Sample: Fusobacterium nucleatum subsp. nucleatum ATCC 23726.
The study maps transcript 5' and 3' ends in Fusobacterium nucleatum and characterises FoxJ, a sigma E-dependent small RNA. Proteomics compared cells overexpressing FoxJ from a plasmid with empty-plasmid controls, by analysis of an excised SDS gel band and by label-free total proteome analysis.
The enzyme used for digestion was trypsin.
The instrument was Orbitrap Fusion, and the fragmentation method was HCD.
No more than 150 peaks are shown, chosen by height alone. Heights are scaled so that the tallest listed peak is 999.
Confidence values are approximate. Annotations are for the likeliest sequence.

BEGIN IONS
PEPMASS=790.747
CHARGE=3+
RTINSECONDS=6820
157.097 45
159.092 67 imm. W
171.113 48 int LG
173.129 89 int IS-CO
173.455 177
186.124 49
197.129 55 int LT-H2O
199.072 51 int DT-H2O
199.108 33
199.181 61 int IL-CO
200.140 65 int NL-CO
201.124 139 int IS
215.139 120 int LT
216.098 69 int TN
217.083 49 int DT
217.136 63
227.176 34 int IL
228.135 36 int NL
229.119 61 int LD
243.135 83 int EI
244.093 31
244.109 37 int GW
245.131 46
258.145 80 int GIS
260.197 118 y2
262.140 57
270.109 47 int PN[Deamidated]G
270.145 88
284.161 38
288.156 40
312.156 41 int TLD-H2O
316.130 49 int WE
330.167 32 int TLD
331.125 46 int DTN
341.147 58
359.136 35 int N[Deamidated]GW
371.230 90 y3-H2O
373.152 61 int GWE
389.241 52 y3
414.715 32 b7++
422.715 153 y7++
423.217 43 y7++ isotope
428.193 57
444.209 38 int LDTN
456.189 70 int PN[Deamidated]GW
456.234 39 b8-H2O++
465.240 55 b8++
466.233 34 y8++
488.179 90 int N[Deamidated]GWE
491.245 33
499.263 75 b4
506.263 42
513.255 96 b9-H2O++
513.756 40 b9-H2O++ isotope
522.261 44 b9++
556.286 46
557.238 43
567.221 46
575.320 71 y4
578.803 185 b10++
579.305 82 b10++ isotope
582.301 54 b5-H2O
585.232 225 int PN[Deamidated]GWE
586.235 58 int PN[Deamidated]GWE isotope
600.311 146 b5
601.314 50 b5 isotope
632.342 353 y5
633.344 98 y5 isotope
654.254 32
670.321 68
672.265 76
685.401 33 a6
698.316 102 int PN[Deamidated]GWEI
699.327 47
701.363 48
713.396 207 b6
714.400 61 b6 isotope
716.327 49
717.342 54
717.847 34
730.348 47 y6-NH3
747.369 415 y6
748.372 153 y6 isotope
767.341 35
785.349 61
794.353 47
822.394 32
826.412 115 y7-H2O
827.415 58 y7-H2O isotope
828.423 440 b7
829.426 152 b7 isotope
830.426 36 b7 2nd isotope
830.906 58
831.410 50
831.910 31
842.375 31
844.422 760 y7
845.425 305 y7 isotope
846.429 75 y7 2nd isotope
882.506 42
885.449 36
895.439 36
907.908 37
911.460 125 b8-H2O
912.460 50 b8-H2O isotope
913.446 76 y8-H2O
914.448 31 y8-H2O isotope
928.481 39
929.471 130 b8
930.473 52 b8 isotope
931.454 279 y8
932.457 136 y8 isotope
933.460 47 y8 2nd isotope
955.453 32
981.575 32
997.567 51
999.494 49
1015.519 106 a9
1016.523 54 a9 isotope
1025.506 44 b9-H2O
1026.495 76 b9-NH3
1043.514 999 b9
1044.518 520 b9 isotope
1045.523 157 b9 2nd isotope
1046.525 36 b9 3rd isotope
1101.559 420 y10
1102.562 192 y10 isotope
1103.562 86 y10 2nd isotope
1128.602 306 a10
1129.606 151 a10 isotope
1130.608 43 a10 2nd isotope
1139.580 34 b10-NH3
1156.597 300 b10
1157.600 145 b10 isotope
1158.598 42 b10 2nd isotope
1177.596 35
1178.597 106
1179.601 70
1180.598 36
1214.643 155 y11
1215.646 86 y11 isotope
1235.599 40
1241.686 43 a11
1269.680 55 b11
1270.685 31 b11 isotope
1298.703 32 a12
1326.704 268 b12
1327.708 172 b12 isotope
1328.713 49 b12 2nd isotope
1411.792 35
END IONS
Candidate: DRNLTLDTNILGISPN[Deamidated]GWEIK [almost certain]
Molecular formula: C104H168N28O35
Share of listed intensity explained: 84%
Bonds covered: 16 of 20
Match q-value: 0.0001
Protein match: Organic solvent tolerance-like N-terminal domain-containing protein (HMPREF0397_0632, D5RBP7)
Location: 89-109